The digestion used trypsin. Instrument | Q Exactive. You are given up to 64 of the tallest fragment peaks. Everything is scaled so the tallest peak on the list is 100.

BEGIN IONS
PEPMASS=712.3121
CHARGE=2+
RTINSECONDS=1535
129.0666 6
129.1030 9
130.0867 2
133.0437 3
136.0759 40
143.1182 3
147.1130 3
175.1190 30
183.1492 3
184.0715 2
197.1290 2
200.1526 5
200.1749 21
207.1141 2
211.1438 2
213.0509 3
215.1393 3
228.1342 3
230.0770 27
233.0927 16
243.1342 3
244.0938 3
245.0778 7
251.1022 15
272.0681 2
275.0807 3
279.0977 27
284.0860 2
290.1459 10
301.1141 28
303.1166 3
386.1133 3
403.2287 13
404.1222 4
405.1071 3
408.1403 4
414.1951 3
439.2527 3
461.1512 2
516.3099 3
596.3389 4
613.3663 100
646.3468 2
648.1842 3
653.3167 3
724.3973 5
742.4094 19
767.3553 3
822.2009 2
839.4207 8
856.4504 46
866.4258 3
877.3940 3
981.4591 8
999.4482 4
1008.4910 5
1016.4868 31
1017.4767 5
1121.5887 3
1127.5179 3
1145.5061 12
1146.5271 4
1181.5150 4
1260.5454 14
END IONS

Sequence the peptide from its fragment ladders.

The precursor, m/z 712.3121 with charge state 2+, has neutral mass 1422.610 Da.

Here is the y series, read from the C-terminus and starting from water plus a proton (19.018):
y1 175.1190: +156.1012 = R
y2 290.1459: +115.0269 = D
y3 403.2287: +113.0828 = L/I
y4 516.3099: +113.0812 = L/I
y5 613.3663: +97.0564 = P
y6 742.4094: +129.0431 = E
y7 856.4504: +114.0410 = N
y8 1016.4868: +160.0364 = C(+57.02)
y10 1260.5454: +244.0586 = maybe D + E; order not shown
Going from the last y ion to the whole peptide (MH+): 163.07 = Y

b series read N-terminus first; origin at a proton (1.007):
b2 279.0977: +278.0904 = maybe D + Y, or F + M, or M + M(+15.99); order not shown
b3 408.1403: +129.0426 = E

The complement of y 1260.5454 lies 115.02 from b 279.0977: D

We match the spectrum to YDEC(cam)NEPLLDR, calculated mass 1422.609 Da. Telling L from I takes more than these masses.

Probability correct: 0.99
Explained peaks: y1 at 175.1190 | y2 at 290.1459 | y3 at 403.2287 | y4 at 516.3099 | y5 at 613.3663 | y6 at 742.4094 | y7 at 856.4504 | y8 at 1016.4868 | y10 at 1260.5454 | b2 at 279.0977 | b3 at 408.1403 | y5-NH3 at 596.3389 | y6-H2O at 724.3973 | y7-NH3 at 839.4207 | y8-NH3 at 999.4482 | y9-H2O at 1127.5179 | a2 at 251.1022 | int PL-CO at 183.1492 | int PL at 211.1438 | int NE at 244.0938 | int DE at 245.0778 | int C(cam)N at 275.0807 | int EC(cam)N-H2O at 386.1133 | int EC(cam)N at 404.1222 | int DEC(cam) at 405.1071 | int PLLD at 439.2527 | imm C(cam) at 133.0437 | imm Y at 136.0759